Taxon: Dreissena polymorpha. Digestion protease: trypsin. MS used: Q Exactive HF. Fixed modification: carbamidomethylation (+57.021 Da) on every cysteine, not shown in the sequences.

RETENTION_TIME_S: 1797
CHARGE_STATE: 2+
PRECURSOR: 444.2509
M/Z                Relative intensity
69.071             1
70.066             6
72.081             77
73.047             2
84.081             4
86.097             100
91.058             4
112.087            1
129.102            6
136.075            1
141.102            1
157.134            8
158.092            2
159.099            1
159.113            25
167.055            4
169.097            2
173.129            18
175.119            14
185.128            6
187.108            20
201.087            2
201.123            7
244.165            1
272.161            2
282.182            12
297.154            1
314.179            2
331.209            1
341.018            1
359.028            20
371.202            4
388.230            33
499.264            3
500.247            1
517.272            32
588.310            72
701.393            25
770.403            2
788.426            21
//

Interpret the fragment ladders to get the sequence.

Precursor neutral mass is 886.487 Da (m/z 444.2509, charge state 2+).

Stepping through the y ions from the C-terminus, beginning from water plus a proton (19.018):
y1 175.119: +156.101 = R
y(n) 331.209: +156.090 = a gap, perhaps R, or G + V
y(n) 388.230: +57.021 = G
y(n) 517.272: +129.042 = E
y(n) 588.310: +71.038 = A
y(n) 701.393: +113.083 = L/I
y(n) 788.426: +87.033 = S
Last y -> MH+ (whole peptide): 99.07 = V

So far the sequence reads VSLAEG<gap 156.090>R, with masses in place of the unread parts. Mass does not tell L from I, so L stands for either.

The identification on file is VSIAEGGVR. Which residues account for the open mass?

Gap 156.090 -> GV (156.090)
Peptide mass: 886.487 Da (calculated).

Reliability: confident, 99%
Fragment assignments: 86.10 Imm-L/I | 72.08 Imm-V | 588.31 y6 | 388.23 y4 | 517.27 y5 | 701.39 y7 | 159.11 a2 | 788.43 y8 | 187.11 b2 | 173.13 int. SI-CO | 175.12 y1 | 282.18 b3-H2O | 157.13 int. IA-CO | 201.12 int. SI | 185.13 int. IA | 371.20 y4-NH3 | 499.26 y5-H2O | 158.09 y1-NH3 | 201.09 int. AE | 169.10 b2-H2O | 272.16 int. SIA | 314.18 y3-NH3 | 500.25 y5-NH3 | 331.21 y3 | 112.09 Imm-R-NH3